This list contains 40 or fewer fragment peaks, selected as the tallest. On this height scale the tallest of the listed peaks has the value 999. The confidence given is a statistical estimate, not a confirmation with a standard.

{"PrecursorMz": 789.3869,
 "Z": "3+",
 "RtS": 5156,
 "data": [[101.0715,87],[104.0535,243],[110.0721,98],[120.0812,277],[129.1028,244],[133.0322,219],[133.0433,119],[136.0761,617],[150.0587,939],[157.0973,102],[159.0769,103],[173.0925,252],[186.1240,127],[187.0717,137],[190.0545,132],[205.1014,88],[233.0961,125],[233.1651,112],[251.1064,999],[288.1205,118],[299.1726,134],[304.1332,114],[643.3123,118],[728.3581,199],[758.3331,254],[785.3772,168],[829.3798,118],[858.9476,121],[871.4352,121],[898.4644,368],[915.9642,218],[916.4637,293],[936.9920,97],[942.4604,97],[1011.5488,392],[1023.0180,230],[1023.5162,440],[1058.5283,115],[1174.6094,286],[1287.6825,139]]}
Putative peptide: FLC[Carbamidomethyl]HGLGLLYLGKQDDVDATM
Reliability: secure
Mods: carbamidomethylation on C3 | Chemical formula: C105H164N26O32S2 | Theoretical neutral mass: 2365.1446 Da | Explained intensity: 80% | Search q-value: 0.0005 | Specificity: one end was not made by the enzyme
Annotated peaks:
- imm(Q), 101.0715
- imm(M), 104.0535
- imm(H), 110.0721
- imm(F), 120.0812
- imm(C(cam)), 133.0433
- imm(Y), 136.0761
- y1, 150.0587
- internal DA-28, 159.0769
- internal AT, 173.0925
- internal GK, 186.1240
- internal DA, 187.0717
- y2-18, 233.0961
- a2, 233.1651
- y2, 251.1064
- internal DAT, 288.1205
- y3-18, 304.1332
- b6, 728.3581
- b7, 785.3772
- b8, 898.4644
- b16(2+), 915.9642
- b16(2+) M+1, 916.4637
- b9, 1011.5488
- b18(2+), 1023.0180
- b18(2+) M+1, 1023.5162
- b19(2+), 1058.5283
- b10, 1174.6094
- b11, 1287.6825

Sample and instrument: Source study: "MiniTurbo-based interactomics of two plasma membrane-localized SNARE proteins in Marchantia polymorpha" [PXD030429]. Sample from Marchantia polymorpha. Protease: trypsin. Recorded with HCD fragmentation (instrument: Q Exactive).